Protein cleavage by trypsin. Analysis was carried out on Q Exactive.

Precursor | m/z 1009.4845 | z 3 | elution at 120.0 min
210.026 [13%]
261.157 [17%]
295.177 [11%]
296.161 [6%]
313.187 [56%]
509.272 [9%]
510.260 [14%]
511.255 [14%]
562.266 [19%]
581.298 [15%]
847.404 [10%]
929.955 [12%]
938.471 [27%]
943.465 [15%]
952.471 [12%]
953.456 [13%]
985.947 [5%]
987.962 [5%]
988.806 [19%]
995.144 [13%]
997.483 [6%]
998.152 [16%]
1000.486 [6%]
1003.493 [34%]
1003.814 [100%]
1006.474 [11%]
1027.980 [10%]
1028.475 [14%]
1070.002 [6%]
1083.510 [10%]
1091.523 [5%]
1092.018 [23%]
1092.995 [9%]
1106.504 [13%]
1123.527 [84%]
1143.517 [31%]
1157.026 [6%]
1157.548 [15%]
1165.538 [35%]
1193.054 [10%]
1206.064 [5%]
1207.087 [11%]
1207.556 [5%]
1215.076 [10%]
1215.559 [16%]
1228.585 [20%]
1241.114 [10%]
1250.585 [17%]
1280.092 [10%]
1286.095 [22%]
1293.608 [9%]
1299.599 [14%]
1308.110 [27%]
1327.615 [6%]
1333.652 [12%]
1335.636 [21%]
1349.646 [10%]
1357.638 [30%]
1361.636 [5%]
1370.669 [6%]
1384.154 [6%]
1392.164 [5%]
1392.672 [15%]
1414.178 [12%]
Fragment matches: none made
Rank 1: no reliable match
Measured neutral mass: 3025.432 Da